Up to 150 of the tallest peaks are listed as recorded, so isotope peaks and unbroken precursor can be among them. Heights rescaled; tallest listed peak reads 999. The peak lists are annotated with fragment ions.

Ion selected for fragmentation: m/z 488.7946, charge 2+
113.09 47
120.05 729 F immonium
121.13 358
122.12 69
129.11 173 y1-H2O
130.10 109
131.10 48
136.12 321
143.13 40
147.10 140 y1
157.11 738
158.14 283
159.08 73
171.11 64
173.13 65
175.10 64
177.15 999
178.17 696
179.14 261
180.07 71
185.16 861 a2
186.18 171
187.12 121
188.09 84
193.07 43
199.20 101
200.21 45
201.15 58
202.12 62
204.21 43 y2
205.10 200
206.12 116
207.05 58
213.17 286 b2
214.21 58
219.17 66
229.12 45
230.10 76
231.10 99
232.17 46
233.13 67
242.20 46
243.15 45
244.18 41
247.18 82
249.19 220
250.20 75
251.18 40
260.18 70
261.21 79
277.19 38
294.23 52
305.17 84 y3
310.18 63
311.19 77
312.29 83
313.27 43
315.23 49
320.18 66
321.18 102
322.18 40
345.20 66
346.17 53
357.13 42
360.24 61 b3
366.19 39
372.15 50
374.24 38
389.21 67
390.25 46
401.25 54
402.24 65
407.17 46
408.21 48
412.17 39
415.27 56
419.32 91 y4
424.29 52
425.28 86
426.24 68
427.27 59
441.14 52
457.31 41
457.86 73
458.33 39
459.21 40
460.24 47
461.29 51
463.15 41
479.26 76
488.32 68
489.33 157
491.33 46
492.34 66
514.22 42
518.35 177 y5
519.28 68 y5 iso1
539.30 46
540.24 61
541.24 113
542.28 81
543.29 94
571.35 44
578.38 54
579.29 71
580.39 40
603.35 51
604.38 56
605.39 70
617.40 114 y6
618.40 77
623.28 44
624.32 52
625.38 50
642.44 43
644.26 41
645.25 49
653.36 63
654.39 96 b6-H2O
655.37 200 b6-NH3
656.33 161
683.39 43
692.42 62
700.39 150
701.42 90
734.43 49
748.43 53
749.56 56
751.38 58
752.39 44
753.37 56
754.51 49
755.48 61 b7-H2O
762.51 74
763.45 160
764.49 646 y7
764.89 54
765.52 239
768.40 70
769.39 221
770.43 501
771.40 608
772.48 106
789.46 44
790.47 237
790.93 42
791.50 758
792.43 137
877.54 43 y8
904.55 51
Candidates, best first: {"VIFVVNTGK": "99%"}
Mods: none
Monoisotopic mass: 975.5753 Da
Precursor error: -0.7 ppm
Intensity explained: 21%
Cleavages seen: 8 of 8
Species: Nitrosopumilus maritimus

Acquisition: Sample species: Nitrosopumilus maritimus SCM1. Recorded for this sample: strain: SCM1; material: whole cells; medium: trace metal clean medium with 1 mM ammonia. Peptides were generated by digestion with trypsin. MS instrument: Orbitrap Fusion. Fragment masses are of low resolution, good to about 0.5 m/z.